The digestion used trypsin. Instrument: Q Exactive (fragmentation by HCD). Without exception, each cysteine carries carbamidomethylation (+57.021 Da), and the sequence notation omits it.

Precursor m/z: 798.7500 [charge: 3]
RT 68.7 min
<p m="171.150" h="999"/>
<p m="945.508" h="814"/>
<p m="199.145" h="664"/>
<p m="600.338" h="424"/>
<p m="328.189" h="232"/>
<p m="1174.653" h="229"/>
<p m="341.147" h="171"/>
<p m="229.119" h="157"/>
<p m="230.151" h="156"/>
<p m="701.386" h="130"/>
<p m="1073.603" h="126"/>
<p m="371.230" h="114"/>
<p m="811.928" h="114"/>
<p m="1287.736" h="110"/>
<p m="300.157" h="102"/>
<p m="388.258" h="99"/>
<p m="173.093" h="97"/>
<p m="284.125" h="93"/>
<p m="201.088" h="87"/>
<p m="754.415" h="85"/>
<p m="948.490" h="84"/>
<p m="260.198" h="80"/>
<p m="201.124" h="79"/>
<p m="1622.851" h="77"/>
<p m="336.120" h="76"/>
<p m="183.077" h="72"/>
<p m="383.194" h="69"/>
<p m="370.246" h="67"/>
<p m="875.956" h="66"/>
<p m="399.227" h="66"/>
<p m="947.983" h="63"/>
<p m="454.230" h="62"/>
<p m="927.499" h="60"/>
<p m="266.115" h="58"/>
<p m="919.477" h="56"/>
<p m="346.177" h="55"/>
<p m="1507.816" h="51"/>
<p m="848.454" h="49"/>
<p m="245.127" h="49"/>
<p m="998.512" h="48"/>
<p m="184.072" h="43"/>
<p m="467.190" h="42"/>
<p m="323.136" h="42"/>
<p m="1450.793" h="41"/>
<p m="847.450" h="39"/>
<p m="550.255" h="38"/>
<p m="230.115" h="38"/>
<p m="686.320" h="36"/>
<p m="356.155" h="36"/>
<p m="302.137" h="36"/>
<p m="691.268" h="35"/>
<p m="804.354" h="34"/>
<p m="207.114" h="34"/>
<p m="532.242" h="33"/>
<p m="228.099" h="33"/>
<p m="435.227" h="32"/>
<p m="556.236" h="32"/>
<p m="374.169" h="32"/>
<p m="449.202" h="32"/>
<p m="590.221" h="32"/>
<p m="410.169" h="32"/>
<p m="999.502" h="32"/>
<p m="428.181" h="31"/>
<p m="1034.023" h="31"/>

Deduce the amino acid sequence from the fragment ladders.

Precursor (3+) at m/z 798.7500: neutral mass 2393.228 Da.

The y series is read from the C-terminus and starts from water plus a proton (19.018):
y2 260.198: +241.180 = a gap that could be K + L/I
y3 388.258: +128.060 = Q
y5 600.338: +212.080 = a gap that could be D + P
y6 701.386: +101.048 = T
y7 848.454: +147.068 = F
y8 945.508: +97.054 = P
y9 1073.603: +128.095 = K
y10 1174.653: +101.050 = T
y11 1287.736: +113.083 = L/I
y12 1450.793: +163.057 = Y
y13 1507.816: +57.023 = G
y14 1622.851: +115.035 = perhaps D
From the final y ion to the whole peptide (MH+): 771.38 = unidentified residues

b series read N-terminus first; origin at a proton (1.007):
b2 199.145: +198.138 = perhaps V + V
b3 328.189: +129.044 = E
b4 399.227: +71.038 = A

Across the two ladders, b 399.227 to the complement of y 1622.851: 373.16 = unidentified residues

That gives [gap 198.138]EA[gap 373.16][gap 115.035]GYLTKPFT[gap 212.080]Q[gap 241.180]; these steps do not settle the rest. L stands for leucine or isoleucine, which have the same mass.

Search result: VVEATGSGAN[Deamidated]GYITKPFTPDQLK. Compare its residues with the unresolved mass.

198.138: VV, 198.137 by calculation
373.16: TGSGA, 373.160 by calculation
115.035: N[Deamidated], 115.027 by calculation
212.080: PD, 212.080 by calculation
241.180: LK, 241.179 by calculation
Peptide mass: 2393.211 Da (calculated).

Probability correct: 0.99
Ions assigned: 171.150 (a2), 173.093 (AT internal), 183.077 (EA-H2O internal), 199.145 (b2), 201.088 (EA internal), 201.124 (VE-CO internal), 229.119 (VE internal), 230.115 (ATG internal), 230.151 (TK internal), 245.127 (PF internal), 260.198 (y2), 284.125 (EAT-H2O internal), 300.157 (VEA internal), 302.137 (EAT internal), 328.189 (b3), 336.120 (N[Deamidated]GY internal), 341.147 (PDQ internal), 346.177 (PFT internal), 370.246 (y3-H2O), 371.230 (y3-NH3), 388.258 (y3), 399.227 (b4), 435.227 (GYIT internal), 449.202 (N[Deamidated]GYI internal), 454.230 (PDQL internal), 600.338 (y5), 686.320 (PFTPDQ internal), 701.386 (y6), 754.415 (y13++), 811.928 (y14++), 847.450 (y15++), 848.454 (y7), 875.956 (y16++), 919.477 (y17++), 927.499 (y8-H2O), 945.508 (y8), 947.983 (y18++), 948.490 (y18++ isotope), 998.512 (y19++), 1034.023 (y20++), 1073.603 (y9), 1174.653 (y10), 1287.736 (y11), 1450.793 (y12), 1507.816 (y13), 1622.851 (y14)